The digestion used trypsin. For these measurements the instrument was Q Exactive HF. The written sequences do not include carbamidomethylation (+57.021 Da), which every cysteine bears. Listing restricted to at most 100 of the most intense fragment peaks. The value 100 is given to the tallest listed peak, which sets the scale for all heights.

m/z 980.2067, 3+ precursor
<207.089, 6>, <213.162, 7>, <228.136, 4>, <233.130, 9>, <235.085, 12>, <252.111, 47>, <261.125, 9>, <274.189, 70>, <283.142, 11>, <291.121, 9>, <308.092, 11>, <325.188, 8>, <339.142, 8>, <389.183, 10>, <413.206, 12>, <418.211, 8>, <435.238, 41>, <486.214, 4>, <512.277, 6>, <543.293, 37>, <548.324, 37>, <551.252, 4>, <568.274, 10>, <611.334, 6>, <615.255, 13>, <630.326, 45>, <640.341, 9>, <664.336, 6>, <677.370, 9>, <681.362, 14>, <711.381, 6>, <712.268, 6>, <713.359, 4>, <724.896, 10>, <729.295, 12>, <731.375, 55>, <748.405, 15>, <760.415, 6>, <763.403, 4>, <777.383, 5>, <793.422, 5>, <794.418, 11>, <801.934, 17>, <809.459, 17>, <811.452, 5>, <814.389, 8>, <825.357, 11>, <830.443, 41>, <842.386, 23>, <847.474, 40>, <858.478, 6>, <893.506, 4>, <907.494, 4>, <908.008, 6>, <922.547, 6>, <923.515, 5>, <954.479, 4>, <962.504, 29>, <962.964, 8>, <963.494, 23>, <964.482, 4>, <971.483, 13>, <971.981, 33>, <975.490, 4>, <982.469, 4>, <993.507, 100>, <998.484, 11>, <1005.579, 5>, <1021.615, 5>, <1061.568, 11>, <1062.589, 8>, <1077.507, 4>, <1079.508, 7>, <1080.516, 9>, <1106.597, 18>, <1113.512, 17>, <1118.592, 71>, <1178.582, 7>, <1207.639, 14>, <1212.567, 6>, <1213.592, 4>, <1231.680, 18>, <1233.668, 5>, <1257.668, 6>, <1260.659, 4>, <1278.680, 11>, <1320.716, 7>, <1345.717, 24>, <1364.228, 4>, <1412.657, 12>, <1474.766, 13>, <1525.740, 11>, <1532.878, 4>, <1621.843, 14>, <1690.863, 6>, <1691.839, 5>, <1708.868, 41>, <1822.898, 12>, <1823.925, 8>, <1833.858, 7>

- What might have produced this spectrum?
  VLPINNELKPVTDVQATIYVTSPGDVR
Est. probability: 0.99

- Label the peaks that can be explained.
  213.162 b2 | 274.189 y2 | 325.188 internal PIN | 413.206 internal PVTD | 512.277 internal PVTDV | 543.293 y5 | 568.274 internal PINNE | 630.326 y6 | 681.362 internal PINNEL | 713.359 y7-H2O | 731.375 y7 | 763.403 b7-NH3 | 830.443 y8 | 908.008 b17-H2O(2+) | 975.490 y9-H2O | 993.507 y9 | 1021.615 b9 | 1106.597 y10 | 1207.639 y11 | 1260.659 y12-H2O | 1278.680 y12 | 1532.878 b14
Looks chimeric with: HNSFENLGVDVAELPYR, 2+, precursor 980.49. Ions: 252.111 b2 | 339.142 b3 | 435.238 y3 | 486.214 b4 | 548.324 y4 | 615.255 b5 | 677.370 y5 | 748.405 y6 | 842.386 b7 | 847.474 y7 | 962.504 y8 | 1061.568 y9 | 1113.512 b10 | 1118.592 y10 | 1212.567 b11 | 1231.680 y11 | 1345.717 y12 | 1412.657 b13 | 1474.766 y13 | 1525.740 b14 | 1621.843 y14 | 1708.868 y15